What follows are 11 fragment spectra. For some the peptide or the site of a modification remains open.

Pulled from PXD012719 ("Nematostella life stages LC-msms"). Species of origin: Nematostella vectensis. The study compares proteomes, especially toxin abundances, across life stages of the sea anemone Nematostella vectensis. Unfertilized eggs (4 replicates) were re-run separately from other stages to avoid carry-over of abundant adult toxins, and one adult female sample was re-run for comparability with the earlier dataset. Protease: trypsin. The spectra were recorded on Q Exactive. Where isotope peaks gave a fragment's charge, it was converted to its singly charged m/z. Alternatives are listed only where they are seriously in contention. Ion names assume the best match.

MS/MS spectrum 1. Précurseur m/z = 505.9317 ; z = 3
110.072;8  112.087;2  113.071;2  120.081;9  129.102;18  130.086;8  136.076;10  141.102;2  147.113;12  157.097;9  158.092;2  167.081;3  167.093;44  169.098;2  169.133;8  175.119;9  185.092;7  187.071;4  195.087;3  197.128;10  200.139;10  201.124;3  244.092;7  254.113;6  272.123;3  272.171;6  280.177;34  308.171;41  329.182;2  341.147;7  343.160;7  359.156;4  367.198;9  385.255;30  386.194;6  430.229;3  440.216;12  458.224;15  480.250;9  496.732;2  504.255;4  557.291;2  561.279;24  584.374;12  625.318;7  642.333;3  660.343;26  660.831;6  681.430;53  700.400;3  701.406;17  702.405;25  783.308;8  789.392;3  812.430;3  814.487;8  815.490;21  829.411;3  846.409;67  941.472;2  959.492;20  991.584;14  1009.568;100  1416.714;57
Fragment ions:
- y1, 147.113
- y3, 367.198
- y4, 504.255
- y5, 561.279
- y6, 660.343
- y7, 789.392
- y8, 846.409
- y9, 959.492
- y9^2, 480.250
- y14, 1416.714
- b2, 197.128
- b5, 458.224
- b6, 557.291
- y1-18, 129.102
- y1-17, 130.086
- y7-18^2, 386.194
- b5-18, 440.216
- a2, 169.133
- a5, 430.229
- internal PSS-18, 254.113
- internal PSS, 272.123
- internal GEVG, 343.160
- internal PSSS, 359.156
- Imm-H, 110.072
- Imm-Y, 136.076
Suggested sequence: VPSSSVLGEVGHGYK
Probability: 99%
Precursor mass error: +0.2 ppm
Cleavages seen: 11 of 14
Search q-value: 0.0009
Order not fixed by the main ion series: G13-Y14

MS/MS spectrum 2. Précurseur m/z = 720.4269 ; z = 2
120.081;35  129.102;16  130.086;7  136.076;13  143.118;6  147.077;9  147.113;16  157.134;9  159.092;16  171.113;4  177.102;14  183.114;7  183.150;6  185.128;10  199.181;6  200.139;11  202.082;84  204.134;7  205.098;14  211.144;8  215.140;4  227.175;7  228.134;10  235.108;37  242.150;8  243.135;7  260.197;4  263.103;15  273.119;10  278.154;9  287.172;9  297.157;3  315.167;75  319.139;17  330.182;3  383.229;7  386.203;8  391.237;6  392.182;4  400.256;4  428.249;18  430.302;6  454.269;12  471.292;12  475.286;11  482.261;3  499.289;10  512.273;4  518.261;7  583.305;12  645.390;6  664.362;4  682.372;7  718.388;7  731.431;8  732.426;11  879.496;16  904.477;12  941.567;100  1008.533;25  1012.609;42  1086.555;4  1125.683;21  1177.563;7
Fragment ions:
- y1, 147.113
- y2, 260.197
- y4, 430.302
- y7, 731.431
- y9, 941.567
- y9^2, 471.292
- y10, 1012.609
- y11, 1125.683
- b2, 202.082
- b3, 315.167
- b4, 428.249
- b5, 499.289
- y1-18, 129.102
- y1-17, 130.086
- b3-18, 297.157
- b5-17, 482.261
- a3, 287.172
- a4, 400.256
- internal AV-28, 143.118
- internal LA-28, 157.134
- internal AV, 171.113
- internal PI-28, 183.150
- internal LA, 185.128
- internal LL-28, 199.181
- internal NL-28, 200.139
- internal PI, 211.144
- internal LL, 227.175
- internal NL, 228.134
- internal PISVD, 512.273
- internal PISVDA, 583.305
Suggested sequence: SNLLAPISVDAVLK
Probability: 99%
Precursor mass error: -0.2 ppm
Cleavages seen: 8 of 13
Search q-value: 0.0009
Order not fixed by the main ion series: S1-N2, P6-I7, S8-D10, A11-V12

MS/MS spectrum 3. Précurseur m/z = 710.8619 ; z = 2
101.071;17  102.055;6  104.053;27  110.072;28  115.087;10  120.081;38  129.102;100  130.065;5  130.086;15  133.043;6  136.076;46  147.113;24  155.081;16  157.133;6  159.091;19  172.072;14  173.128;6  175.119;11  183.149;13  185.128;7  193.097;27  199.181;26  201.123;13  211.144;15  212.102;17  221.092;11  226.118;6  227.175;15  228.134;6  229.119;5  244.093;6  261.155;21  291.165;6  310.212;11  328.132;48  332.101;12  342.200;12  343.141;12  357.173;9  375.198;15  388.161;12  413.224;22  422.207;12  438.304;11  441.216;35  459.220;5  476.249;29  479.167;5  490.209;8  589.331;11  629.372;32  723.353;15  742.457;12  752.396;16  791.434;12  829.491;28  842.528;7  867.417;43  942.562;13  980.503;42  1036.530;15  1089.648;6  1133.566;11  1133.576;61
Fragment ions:
- y1, 147.113
- y2, 261.155
- y3, 375.198
- y4, 476.249
- y5, 589.331
- y6, 752.396
- y7, 867.417
- y8, 980.503
- b3, 328.132
- b4, 441.216
- y1-18, 129.102
- y1-17, 130.086
- y4-17, 459.220
- a4, 413.224
- internal LLD, 342.200
- Imm-Y, 136.076
Suggested sequence: C(+39.99)LALLDYLTNNK
Probability: 70%
Other contenders: anything else, 30%

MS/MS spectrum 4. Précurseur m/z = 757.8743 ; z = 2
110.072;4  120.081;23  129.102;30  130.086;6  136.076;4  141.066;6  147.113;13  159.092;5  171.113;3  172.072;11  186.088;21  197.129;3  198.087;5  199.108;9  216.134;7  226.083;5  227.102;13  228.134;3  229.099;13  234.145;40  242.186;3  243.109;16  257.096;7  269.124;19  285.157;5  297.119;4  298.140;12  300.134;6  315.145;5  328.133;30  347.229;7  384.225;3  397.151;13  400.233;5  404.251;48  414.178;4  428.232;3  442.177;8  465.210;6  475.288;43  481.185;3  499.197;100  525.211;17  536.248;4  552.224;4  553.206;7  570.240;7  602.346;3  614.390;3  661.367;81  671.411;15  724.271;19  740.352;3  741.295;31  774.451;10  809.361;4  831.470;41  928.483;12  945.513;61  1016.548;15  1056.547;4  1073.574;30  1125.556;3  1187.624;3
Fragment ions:
- y1, 147.113
- y2, 234.145
- y3, 347.229
- y4, 404.251
- y5, 475.288
- y6, 661.367
- y7, 774.451
- y8, 831.470
- y9, 945.513
- y10, 1016.548
- y11, 1073.574
- y12, 1187.624
- b2, 257.096
- b3, 328.133
- b4, 442.177
- b5, 499.197
- b6, 570.240
- b8, 741.295
- y1-18, 129.102
- y1-17, 130.086
- y2-18, 216.134
- y9-17, 928.483
- y11-17, 1056.547
- b5-18, 481.185
- b6-18, 552.224
- b6-17, 553.206
- b8-17, 724.271
- a2, 229.099
- a4, 414.178
- internal GI, 171.113
- internal NG, 172.072
- internal AN, 186.088
- internal ANG, 243.109
- internal NGI, 285.157
- internal WAG, 315.145
- internal GIWA, 428.232
- Imm-W, 159.092
Suggested sequence: C(+39.99)LANGANGIWAGLSK
Probability: 75%
Other contenders: anything else, 25%

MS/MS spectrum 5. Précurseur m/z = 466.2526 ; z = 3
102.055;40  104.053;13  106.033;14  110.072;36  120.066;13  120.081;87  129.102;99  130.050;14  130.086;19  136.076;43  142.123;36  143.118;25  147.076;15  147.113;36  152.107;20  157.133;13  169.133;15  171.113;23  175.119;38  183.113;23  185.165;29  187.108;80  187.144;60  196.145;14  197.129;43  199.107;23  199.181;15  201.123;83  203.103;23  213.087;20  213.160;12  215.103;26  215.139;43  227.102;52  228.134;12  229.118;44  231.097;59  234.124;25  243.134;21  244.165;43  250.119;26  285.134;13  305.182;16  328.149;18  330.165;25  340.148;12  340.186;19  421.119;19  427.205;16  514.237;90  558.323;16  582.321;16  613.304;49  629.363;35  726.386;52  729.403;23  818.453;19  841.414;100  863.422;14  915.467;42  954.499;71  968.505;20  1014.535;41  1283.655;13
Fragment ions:
- y1, 175.119
- y3, 427.205
- y4, 514.237
- y5, 613.304
- y6, 726.386
- y7, 841.414
- y8, 954.499
- y11, 1283.655
- b2, 215.139
- b2-18, 197.129
- a2, 187.144
- internal TEV, 330.165
- Imm-E, 102.055
- Imm-H, 110.072
Suggested sequence: LTEVIDLVSHDR
Probability: 99%
Precursor mass error: +0.1 ppm
Cleavages seen: 9 of 11
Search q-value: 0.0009
Order not fixed by the main ion series: E3-V4, H10-D11

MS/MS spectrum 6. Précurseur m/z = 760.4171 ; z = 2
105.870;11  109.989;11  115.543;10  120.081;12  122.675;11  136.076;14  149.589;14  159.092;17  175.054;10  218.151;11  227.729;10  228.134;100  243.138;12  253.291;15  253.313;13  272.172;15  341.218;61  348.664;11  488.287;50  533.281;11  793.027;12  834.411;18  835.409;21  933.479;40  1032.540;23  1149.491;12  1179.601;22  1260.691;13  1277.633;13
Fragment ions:
- y2, 272.172
- y4, 533.281
- y7, 834.411
- y8, 933.479
- y9, 1032.540
- b2, 228.134
- b3, 341.218
- b4, 488.287
- Imm-F, 120.081
Suggested sequence: (+43.01)-AILFVVDSVNFPR
Probability: 90%
Precursor mass error: +0.1 ppm
Cleavages seen: 7 of 12
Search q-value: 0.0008
Order not fixed by the main ion series: A1-I2, D7-V9, N10-F11, P12-R13

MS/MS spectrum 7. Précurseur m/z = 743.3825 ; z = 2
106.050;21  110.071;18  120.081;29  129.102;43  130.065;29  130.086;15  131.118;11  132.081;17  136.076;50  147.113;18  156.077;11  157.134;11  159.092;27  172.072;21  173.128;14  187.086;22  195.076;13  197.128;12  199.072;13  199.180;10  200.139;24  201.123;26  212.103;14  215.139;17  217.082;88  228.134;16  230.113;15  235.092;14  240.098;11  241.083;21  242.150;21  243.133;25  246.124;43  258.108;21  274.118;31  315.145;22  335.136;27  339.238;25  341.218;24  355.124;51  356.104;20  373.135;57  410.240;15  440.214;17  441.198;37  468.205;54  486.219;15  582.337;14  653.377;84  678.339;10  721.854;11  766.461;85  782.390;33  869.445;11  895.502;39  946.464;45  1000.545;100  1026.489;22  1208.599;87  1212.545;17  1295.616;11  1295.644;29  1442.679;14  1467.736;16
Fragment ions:
- y1, 106.050
- y2, 235.092
- y9, 1000.545
- b2, 258.108
- b3, 373.135
- b4, 486.219
- y2-18, 217.082
- b2-18, 240.098
- b2-17, 241.083
- b3-18, 355.124
- b3-17, 356.104
- b4-18, 468.205
- b6-18, 678.339
- a2, 230.113
- internal GWA, 315.145
- internal PLK, 339.238
- internal PLKGW, 582.337
- internal PLKGWA, 653.377
- Imm-W, 159.092
Suggested sequence: QEDIPLKGWAIES
Probability: 80%
Other contenders: anything else, 20%

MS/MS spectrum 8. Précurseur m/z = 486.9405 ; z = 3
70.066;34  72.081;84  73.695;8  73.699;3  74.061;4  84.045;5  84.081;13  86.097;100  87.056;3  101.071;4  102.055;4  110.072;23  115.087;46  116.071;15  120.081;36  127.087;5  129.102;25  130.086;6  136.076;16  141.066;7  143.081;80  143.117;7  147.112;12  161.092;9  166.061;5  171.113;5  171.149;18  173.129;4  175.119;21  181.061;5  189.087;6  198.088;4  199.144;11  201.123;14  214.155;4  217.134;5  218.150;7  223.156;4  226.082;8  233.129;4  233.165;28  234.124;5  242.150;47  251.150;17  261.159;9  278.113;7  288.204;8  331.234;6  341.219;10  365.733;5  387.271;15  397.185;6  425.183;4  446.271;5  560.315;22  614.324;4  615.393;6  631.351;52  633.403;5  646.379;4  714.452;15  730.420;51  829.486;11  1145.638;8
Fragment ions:
- y1, 147.112
- y1^2, 74.061
- y2, 218.150
- y3, 331.234
- y6, 646.379
- b2, 189.087
- y1-18, 129.102
- y1-17, 130.086
- y2-17, 201.123
- a2, 161.092
- Imm-P, 70.066
- Imm-K-17, 84.081
- Imm-L/I, 86.097
- Imm-H, 110.072
- Imm-Y, 136.076
Suggested sequence: STLHPYLDSILAK with an M+1 precursor
Probability: 30%
Other contenders: anything else, 70%

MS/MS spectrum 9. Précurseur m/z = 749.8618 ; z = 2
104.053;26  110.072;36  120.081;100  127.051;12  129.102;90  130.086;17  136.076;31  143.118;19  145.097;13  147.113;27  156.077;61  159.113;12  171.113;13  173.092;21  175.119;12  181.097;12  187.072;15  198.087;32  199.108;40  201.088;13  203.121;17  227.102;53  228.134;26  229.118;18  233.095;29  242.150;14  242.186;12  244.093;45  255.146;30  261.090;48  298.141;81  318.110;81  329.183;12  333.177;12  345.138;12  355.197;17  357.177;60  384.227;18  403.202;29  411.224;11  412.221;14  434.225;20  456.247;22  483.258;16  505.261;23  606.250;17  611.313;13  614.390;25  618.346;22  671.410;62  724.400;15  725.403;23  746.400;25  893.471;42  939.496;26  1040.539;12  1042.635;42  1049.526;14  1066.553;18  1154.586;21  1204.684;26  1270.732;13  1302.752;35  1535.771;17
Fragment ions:
- y1, 147.113
- y3, 333.177
- y4, 434.225
- y5, 505.261
- y6, 618.346
- y7, 746.400
- y8, 893.471
- y9, 1040.539
- y10, 1154.586
- b3, 345.138
- b5, 606.250
- y1-18, 129.102
- y1-17, 130.086
- b2-18, 198.087
- Imm-F, 120.081
Suggested sequence: (+43.01)-TAENFFQLATGEK
Probability: 85%
Other contenders: anything else, 15%
Precursor mass error: -0.6 ppm
Cleavages seen: 9 of 12
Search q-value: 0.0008
Order not fixed by the main ion series: T1-E3, G11-E12

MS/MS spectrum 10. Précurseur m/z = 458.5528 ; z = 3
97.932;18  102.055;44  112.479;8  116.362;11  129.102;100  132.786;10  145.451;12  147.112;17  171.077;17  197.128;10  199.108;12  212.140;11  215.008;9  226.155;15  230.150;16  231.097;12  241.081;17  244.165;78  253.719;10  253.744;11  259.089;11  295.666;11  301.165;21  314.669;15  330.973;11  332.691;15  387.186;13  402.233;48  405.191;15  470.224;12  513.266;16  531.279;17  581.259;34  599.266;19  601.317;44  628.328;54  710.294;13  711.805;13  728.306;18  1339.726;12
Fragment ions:
- y1, 147.112
- y2, 244.165
- y4, 402.233
- y5, 531.279
- y6, 628.328
- y6^2, 314.669
- b2, 259.089
- y1-18, 129.102
- y2-18, 226.155
- y5-18, 513.266
- b2-18, 241.081
- b4-18, 470.224
- b5-18, 599.266
- b6-18, 728.306
- a1, 102.055
- a2, 231.097
- internal TK-18, 212.140
- internal TK, 230.150
- internal KEE, 387.186
Suggested sequence: EETKEEPESAPK
Probability: 99%
Precursor mass error: +0.6 ppm
Cleavages seen: 6 of 11
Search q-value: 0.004
Order not fixed by the main ion series: T3-E6, S9-A10

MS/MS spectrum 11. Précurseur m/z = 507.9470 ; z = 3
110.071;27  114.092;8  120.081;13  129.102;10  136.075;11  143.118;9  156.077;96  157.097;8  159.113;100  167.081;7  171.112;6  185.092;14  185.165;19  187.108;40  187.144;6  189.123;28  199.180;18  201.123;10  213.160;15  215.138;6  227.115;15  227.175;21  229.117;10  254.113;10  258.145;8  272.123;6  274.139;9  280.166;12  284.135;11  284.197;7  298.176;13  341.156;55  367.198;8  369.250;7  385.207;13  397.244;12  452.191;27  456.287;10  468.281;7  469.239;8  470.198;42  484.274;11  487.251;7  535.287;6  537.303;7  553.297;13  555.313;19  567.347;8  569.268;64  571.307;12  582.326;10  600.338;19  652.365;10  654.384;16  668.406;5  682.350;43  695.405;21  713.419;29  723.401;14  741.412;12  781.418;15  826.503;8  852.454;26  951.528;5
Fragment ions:
- y1, 156.077
- y2, 227.115
- y3, 284.135
- y4, 341.156
- y5, 470.198
- y6, 569.268
- y7, 682.350
- y8, 781.418
- y9, 852.454
- y10, 951.528
- b2, 187.108
- b3, 274.139
- b6, 571.307
- b8, 741.412
- y5-18, 452.191
- b6-18, 553.297
- b7-18, 652.365
- b8-18, 723.401
- a2, 159.113
- a8, 713.419
- internal VA-28, 143.118
- internal SP-28, 157.097
- internal SP-18, 167.081
- internal VA, 171.112
- internal SP, 185.092
- internal LV-28, 185.165
- internal SL, 201.123
- internal LV, 213.160
- internal VE, 229.117
- internal SPS-18, 254.113
- internal SPS, 272.123
- internal PSL-18, 280.166
- internal LVA, 284.197
- internal PSL, 298.176
- internal SPSL, 385.207
- internal PSLV, 397.244
- internal PSLVA, 468.281
- internal PSLVAV, 567.347
- Imm-H, 110.071
Suggested sequence: SVSPSLVAVLVEGGAH
Probability: 99%
Precursor mass error: -0.5 ppm
Cleavages seen: 12 of 15
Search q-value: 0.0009
Order not fixed by the main ion series: S1-V2, P4-L6